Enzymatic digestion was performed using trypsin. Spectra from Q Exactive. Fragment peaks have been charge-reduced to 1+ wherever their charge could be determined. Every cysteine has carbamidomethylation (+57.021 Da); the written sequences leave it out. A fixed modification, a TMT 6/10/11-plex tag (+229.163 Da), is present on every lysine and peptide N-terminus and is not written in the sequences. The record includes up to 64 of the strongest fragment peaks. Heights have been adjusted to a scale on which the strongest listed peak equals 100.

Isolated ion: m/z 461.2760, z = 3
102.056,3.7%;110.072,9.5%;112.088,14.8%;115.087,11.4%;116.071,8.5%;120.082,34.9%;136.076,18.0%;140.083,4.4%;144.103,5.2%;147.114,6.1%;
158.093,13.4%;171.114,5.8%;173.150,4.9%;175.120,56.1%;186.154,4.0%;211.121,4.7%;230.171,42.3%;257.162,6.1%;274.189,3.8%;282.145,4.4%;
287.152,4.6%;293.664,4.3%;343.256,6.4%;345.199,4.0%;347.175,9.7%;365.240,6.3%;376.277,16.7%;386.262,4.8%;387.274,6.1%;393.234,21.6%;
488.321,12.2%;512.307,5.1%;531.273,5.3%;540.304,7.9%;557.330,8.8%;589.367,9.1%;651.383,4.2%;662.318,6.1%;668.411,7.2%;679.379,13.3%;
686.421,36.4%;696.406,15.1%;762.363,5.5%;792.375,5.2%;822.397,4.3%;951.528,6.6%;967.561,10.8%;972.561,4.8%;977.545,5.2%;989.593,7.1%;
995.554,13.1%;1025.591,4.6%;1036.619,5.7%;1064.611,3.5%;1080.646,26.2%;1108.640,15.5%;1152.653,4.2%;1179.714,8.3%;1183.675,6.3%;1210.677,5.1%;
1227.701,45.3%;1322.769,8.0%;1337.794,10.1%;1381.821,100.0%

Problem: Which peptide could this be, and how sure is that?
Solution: YFRPTTLVR (secure)

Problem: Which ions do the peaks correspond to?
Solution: y1 175.120; y2 274.189; y3 387.274; y4 488.321; y5 589.367; y6 686.421; y8 989.593; b1 393.234; b2 540.304; b3 696.406; b6 995.554; b7 1108.640; y1-17 158.093; y2-17 257.162; y8-17 972.561; b3-17 679.379; b6-18 977.545; a1 365.240; a2 512.307; a3 668.411; a6 967.561; a7 1080.646; precursor 1381.821; immonium R-17 112.088; immonium F 120.082; immonium Y 136.076; intact tag 230.171